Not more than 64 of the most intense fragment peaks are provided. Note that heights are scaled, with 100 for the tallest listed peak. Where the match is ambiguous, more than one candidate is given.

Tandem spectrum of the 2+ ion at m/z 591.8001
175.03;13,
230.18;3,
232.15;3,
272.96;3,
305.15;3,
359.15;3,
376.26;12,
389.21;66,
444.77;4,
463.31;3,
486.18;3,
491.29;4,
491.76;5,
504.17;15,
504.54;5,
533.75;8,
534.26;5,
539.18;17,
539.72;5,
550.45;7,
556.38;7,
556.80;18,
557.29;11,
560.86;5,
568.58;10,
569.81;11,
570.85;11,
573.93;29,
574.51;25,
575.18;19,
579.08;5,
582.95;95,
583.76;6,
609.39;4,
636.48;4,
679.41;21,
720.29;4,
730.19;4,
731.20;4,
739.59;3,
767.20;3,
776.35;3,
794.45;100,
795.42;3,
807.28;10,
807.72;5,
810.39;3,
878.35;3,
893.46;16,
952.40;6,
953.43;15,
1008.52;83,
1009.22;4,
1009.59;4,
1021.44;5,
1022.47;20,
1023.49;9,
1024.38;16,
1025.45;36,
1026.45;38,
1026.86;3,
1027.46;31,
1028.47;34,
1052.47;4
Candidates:
1) (tmtpro)-ASSEDVDR, probability 0.99
PTMs: a TMTpro tag on the N-terminus
Protein: Aldehyde dehydrogenase (KY5_5045c, A0A291QF28)
Position in protein: 58-65
Protein's organism: Streptomyces formicae
Neutral mass: 1181.586 Da
Order not fixed by the main ion series: none
Interpreted peaks:
794.45 → b5+
582.95 → precursor-H2O++
1008.52 → b7+
389.21 → y3+
679.41 → b4+
893.46 → b6+
504.17 → y4+
175.03 → y1+
376.26 → b1+
807.28 → y7+
550.45 → b3+
720.29 → y6+
486.18 → y4-H2O+
776.35 → b5-H2O+
795.42 → b5+ iso1
463.31 → b2+

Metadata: Species sampled: Streptomyces formicae. Conditions of this sample: material: whole-cell biomass; medium: SFM agar; time: 5 days growth. Digestion: trypsin. Instrument: Orbitrap Eclipse (fragmentation by CID). Fragment tolerance: 0.5 m/z.